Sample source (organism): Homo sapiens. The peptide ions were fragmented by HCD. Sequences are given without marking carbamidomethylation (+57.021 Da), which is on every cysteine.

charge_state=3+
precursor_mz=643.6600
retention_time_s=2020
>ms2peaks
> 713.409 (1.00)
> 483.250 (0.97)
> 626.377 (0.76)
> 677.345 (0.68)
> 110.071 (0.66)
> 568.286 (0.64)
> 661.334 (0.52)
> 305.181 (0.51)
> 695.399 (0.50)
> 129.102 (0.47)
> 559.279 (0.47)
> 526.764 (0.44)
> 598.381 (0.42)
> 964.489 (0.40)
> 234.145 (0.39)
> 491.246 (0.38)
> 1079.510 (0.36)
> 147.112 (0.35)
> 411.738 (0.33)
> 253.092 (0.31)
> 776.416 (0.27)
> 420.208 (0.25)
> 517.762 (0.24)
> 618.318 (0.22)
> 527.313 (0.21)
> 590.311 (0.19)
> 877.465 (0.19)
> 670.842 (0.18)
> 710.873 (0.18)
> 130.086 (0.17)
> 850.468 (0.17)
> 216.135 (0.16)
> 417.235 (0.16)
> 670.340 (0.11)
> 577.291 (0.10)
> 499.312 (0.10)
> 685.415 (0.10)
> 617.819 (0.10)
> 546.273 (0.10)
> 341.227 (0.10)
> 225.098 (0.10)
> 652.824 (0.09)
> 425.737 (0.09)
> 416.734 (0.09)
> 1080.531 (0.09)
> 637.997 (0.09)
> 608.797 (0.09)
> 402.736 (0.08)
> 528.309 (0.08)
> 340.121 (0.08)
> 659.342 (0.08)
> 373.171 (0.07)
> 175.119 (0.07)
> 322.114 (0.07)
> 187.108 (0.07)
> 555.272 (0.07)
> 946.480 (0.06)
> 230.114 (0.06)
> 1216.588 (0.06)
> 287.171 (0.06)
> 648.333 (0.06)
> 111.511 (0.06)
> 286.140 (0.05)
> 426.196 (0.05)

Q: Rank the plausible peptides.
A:
1) RLAWVSHDSTVSVADASK - 90%

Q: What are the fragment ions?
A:
- b6, 713.41
- b8^2, 483.25
- b5, 626.38
- y7, 677.35
- H immonium, 110.07
- b10-H2O^2, 568.29
- b12-H2O^2, 661.33
- y3, 305.18
- b6-H2O, 695.40
- y1-H2O, 129.10
- b9^2, 526.76
- a5, 598.38
- y10, 964.49
- y2, 234.15
- y5, 491.25
- y11, 1079.51
- y1, 147.11
- int(HD), 253.09
- y8, 776.42
- y4, 420.21
- b9-H2O^2, 517.76
- b11-NH3^2, 618.32
- b4, 527.31
- y6, 590.31
- y9, 877.47
- b13-H2O^2, 710.87
- y1-NH3, 130.09
- b7, 850.47
- y2-H2O, 216.14
- b12^2, 670.34
- b10^2, 577.29
- a4, 499.31
- a6, 685.42
- b11-H2O^2, 617.82
- b3, 341.23
- int(SH), 225.10
- b7^2, 425.74
- b7-H2O^2, 416.73
- prec-NH3^3, 638.00
- y12^2, 608.80
- y7-H2O, 659.34
- int(SVAD), 373.17
- int(VS), 187.11
- y10-H2O, 946.48
- y12, 1216.59
- y3-H2O, 287.17
- int(VAD), 286.14